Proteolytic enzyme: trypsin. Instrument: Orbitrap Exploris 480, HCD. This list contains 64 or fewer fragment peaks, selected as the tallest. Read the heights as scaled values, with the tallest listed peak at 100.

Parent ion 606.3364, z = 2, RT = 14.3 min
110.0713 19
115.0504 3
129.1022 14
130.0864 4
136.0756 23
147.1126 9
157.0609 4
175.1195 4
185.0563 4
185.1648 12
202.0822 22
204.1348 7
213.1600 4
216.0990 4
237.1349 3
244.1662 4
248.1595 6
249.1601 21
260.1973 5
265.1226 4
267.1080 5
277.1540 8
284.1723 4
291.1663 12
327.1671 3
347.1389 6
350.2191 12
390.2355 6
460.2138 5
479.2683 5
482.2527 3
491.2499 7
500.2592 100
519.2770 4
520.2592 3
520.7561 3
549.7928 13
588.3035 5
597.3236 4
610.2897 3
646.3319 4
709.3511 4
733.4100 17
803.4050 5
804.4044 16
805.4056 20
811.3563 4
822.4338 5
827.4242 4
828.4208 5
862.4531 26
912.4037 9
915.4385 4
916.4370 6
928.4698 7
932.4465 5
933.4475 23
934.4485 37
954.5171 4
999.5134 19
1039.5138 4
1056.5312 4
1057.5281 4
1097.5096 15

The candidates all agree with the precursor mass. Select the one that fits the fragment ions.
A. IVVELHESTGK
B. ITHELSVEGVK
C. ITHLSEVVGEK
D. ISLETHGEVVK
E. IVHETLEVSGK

Answer: E

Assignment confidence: 0.99
Identified fragments: [(110.07, "imm. H"), (129.10, "y1-H2O"), (130.09, "y1-NH3"), (147.11, "y1"), (185.16, "a2"), (204.13, "y2"), (213.16, "b2"), (237.13, "int(VH)"), (267.11, "int(HE)"), (291.17, "y3"), (350.22, "b3"), (390.24, "y4"), (491.25, "y9-H2O++"), (500.26, "y9++"), (519.28, "y5"), (549.79, "y10++"), (733.41, "y7"), (822.43, "b7"), (862.45, "y8"), (999.51, "y9")]